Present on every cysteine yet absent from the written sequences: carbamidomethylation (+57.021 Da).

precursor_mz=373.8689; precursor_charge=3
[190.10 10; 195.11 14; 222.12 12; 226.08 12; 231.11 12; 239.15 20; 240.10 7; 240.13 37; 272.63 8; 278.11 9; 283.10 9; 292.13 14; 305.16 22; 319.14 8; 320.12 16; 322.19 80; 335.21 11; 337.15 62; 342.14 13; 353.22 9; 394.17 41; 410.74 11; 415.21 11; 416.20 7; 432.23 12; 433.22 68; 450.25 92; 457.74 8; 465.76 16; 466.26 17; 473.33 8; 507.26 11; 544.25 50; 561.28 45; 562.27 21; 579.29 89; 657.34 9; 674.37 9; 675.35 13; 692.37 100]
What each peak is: 322.19 (y2 +FR); 450.25 (y3 +Q); 579.29 (y4 +E); 692.37 (y5 +L); 410.74 (y6^2 +K); 305.16 (y2-NH3); 432.23 (y3-H2O); 433.22 (y3-NH3); 561.28 (y4-H2O); 674.37 (y5-H2O); 675.35 (y5-NH3); 465.76 (y7-H2O^2); 283.10 (b3-NH3); 466.26 (y7-H2O^2+i)
Suggested sequence: GNQKLEQFR (very strong)
Modifications: none
Intensity explained: 57%
Backbone bonds with an ion: 5 of 8
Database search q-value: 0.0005
Organism: Homo sapiens
Neutral mass: 1118.585 Da

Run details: The origin of the sample is Homo sapiens. The sample: material: cells (anti-HA immunoprecipitate); genotype: empty vector; treatment: GFP control; medium: DMEM high glucose with 10% FBS; extract: anti-HA pull-down, on-bead tryptic digest. Enzyme used for proteolysis: trypsin. Acquisition: HCD on Q Exactive.